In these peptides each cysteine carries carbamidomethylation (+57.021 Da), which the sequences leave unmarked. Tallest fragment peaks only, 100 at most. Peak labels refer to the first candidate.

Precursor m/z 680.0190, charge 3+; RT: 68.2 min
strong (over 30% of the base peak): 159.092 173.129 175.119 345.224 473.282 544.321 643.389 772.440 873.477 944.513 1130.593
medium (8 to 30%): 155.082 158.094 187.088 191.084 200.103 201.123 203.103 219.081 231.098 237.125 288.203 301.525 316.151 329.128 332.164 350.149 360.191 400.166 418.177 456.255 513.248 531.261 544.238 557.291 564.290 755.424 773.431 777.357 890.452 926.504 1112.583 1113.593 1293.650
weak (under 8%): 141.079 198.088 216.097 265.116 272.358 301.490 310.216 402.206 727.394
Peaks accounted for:
  175.119 y1
  288.203 y2
  345.224 y3
  473.282 y4
  544.321 y5
  643.389 y6
  772.440 y7
  873.477 y8
  944.513 y9
  1130.593 y10
  1293.650 y11
  200.103 b3
  418.177 b5
  531.261 b6
  158.094 y1-NH3
  456.255 y4-NH3
  926.504 y9-H2O
  1112.583 y10-H2O
  557.291 y10-NH3++
  400.166 b5-H2O
  513.248 b6-H2O
  890.452 b9-H2O
  191.084 internal-SM-CO
  198.088 internal-GAS-H2O
  203.103 internal-TE-CO
  216.097 internal-GAS
  219.081 internal-SM
  231.098 internal-TE
  237.125 internal-TY-CO
  265.116 internal-TY
  332.164 internal-SMI
  350.149 internal-YW
  159.092 imm W
  1113.593 y10-H2O iso1
Putative peptide: AGASMILTYWATEVAQGLR
Conf.: very strong, 99%
PTMs: none; Elemental formula: C91H144N24O27S; Calculated mass: 2037.0353 Da; Share of listed intensity explained: 79%; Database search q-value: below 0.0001; Order taken from the database: A1-A3, S4-M5, L7-T8

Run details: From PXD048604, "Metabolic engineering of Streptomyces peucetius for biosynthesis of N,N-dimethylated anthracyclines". Sample origin: Streptomyces peucetius subsp. caesius. Digestion enzyme: trypsin. Spectra from Q Exactive HF, fragmentation method HCD.